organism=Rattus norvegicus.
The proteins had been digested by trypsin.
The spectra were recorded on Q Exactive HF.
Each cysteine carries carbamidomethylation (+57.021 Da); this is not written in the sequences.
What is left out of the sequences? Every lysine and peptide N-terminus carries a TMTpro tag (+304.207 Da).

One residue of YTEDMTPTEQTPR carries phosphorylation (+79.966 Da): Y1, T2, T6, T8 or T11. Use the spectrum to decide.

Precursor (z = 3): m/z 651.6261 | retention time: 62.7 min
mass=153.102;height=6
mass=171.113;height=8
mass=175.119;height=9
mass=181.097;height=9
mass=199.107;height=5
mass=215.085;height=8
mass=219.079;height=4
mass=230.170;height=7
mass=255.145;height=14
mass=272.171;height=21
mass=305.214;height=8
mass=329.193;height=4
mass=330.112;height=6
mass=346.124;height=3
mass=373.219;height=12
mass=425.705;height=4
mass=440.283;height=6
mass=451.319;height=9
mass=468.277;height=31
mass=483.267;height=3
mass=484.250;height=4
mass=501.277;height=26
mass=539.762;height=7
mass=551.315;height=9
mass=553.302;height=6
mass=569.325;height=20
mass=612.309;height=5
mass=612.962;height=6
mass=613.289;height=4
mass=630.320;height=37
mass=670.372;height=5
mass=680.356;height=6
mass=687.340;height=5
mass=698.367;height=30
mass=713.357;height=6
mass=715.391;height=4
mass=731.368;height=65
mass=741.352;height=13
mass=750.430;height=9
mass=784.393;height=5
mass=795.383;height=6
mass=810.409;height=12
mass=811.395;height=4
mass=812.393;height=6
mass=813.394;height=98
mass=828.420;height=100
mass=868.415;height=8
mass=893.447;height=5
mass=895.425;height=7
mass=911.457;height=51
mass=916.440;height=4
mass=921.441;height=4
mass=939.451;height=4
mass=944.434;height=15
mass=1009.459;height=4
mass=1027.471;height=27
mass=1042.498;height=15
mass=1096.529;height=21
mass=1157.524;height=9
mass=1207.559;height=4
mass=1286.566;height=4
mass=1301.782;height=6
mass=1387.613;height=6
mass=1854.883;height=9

Putting the modification on T6 matches y6 at 731.368 and y7 at 828.420; putting it on T8 does not. b2 at 569.325, b3 at 698.367 and b4 at 813.394: consistent with T6, not with T2. Localization to T6 is in line with b1 at 468.277, b3 at 698.367 and b4 at 813.394; localization to Y1 is not. The site is T6, that is, YTEDMT(+79.97)PTEQTPR.

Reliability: firm
Fragment assignments: 171.113 -> internal PT-CO, 175.119 -> y1, 181.097 -> internal PT-H2O, 199.107 -> internal PT, 255.145 -> y2-NH3, 272.171 -> y2, 305.214 -> whole tag, 346.124 -> internal TED, 373.219 -> y3, 440.283 -> a1, 468.277 -> b1, 483.267 -> y4-H2O, 484.250 -> y4-NH3, 501.277 -> y4, 551.315 -> b2-H2O, 569.325 -> b2, 612.309 -> y5-H2O, 613.289 -> y5-NH3, 630.320 -> y5, 670.372 -> a3, 680.356 -> b3-H2O, 698.367 -> b3, 713.357 -> y6-H2O, 731.368 -> y6, 795.383 -> b4-H2O, 810.409 -> y7-H2O, 811.395 -> y7-NH3, 813.394 -> b4, 828.420 -> y7, 911.457 -> y8-H3PO4, 916.440 -> a5, 944.434 -> b5, 1027.471 -> b6-H3PO4, 1042.498 -> y9-H3PO4, 1157.524 -> y10-H3PO4, 1286.566 -> y11-H3PO4, 1387.613 -> y12-H3PO4